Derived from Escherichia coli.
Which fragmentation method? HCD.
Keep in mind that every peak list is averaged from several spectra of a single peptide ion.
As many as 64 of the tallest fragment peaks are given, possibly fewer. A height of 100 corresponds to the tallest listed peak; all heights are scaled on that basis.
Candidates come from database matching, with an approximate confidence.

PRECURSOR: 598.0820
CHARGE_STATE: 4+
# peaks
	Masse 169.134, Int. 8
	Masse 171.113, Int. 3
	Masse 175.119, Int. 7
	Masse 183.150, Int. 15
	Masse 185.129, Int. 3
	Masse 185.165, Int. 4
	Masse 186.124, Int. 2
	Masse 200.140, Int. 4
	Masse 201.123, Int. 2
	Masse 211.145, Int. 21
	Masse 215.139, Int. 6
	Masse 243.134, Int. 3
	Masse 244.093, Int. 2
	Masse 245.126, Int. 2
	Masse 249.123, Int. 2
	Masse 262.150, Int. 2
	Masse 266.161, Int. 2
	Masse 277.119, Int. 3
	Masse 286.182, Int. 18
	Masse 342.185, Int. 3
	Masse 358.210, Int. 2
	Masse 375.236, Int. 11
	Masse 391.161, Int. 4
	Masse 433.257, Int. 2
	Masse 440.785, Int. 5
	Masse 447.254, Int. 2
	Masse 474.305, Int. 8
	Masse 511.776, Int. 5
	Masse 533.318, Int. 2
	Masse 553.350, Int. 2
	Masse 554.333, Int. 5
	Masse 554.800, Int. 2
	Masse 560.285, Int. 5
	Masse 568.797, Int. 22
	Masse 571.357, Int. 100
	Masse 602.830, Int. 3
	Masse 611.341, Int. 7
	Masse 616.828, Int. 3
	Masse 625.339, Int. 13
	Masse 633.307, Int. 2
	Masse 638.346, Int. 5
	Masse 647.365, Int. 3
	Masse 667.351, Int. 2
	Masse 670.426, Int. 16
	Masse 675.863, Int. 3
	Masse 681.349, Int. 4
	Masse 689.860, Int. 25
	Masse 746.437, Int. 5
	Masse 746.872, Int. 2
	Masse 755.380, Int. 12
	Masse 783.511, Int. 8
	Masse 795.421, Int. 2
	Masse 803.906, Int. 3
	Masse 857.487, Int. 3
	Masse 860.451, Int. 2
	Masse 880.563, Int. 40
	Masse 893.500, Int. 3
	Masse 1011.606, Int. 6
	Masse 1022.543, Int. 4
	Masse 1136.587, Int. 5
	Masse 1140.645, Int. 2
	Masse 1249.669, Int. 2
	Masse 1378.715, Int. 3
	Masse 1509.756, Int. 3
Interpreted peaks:
  571.357 y5
  880.563 y8
  689.860 b12 2+
  568.797 b10 2+
  211.145 internal PL
  286.182 y5 2+
  670.426 y6
  183.150 internal PL-CO
  625.339 b11 2+
  755.380 b13 2+
  375.236 y3
  474.305 y4
  783.511 y7
  175.119 y1
  215.139 internal IE-CO
  1011.606 y9
  440.785 y8 2+
  746.437 b7
  1136.587 b10
  554.333 y5-NH3
  511.776 b9 2+
  560.285 b10-NH3 2+
  391.161 internal FEN
  681.349 b12-NH3 2+
  1022.543 b9
  342.185 internal MPL
  277.119 internal FE
  1378.715 b12
  616.828 b11-NH3 2+
  243.134 internal IE
  647.365 b6
  803.906 b14 2+
  893.500 b8
  1509.756 b13
  746.872 b13-NH3 2+
  860.451 b15 2+
  186.124 internal KG
  244.093 internal EN
  358.210 y3-NH3
  266.161 b2
  533.318 b5
  245.126 y2-NH3
  447.254 b8 2+
  553.350 y5-H2O
  262.150 y2
  201.123 internal LS
  1249.669 b11
  1140.645 y10
  249.123 internal FE-CO
ID: HKGPLNVFENIEMPLVPVLSR [99%]
Mods: none; Elemental formula: C109H177N29O29S; Calculated mass: 2388.2988 Da; Explained intensity: 89%; Organism: Escherichia coli; Residues whose order the peaks leave open: H1-K2, G3-L5